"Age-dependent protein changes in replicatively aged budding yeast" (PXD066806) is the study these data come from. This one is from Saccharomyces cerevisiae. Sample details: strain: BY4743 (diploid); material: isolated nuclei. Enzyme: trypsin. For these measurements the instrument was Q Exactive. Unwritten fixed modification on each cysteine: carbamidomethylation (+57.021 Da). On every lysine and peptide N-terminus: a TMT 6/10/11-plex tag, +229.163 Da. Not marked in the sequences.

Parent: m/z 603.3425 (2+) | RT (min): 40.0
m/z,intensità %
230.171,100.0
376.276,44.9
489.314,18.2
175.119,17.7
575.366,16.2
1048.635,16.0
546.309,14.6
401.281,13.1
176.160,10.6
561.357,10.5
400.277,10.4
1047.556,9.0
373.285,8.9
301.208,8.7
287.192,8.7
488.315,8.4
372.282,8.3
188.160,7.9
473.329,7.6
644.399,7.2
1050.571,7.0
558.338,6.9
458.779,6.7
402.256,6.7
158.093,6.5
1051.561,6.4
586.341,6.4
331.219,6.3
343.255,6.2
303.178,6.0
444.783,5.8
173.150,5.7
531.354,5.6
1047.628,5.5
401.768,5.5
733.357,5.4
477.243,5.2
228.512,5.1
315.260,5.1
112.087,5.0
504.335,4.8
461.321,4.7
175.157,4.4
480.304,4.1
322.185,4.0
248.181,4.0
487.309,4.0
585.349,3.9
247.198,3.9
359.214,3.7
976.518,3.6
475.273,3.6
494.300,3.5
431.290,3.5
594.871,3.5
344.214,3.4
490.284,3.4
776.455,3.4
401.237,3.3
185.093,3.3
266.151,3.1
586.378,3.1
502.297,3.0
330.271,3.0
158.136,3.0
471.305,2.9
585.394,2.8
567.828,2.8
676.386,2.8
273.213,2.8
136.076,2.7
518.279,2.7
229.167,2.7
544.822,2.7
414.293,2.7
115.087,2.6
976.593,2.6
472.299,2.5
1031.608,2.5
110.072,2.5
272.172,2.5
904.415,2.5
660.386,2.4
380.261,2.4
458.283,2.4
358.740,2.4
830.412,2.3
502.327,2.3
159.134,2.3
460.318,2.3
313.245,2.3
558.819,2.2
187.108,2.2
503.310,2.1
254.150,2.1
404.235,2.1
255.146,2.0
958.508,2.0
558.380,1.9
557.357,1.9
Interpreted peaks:
y(1) +R 175.119
y(2) +P 272.172
y(6) 660.386
b(2) +SS 404.235
b(3) +A 475.273
b(4) +A 546.309
y(1)-NH3 158.093
y(2)-NH3 255.146
y(6)-NH3++ 322.185
imm R-NH3 112.087
tag ion 230.171
Leading candidate: SSAAPPPPPR - good
Formula: C51[13C]4H89N14[15N]O15 | Calculated monoisotopic mass: 1204.6767 Da | Matched intensity: 25% | Cleavages seen: 5 of 9 | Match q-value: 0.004 | Species: Saccharomyces cerevisiae | Measured neutral mass: 1204.670 Da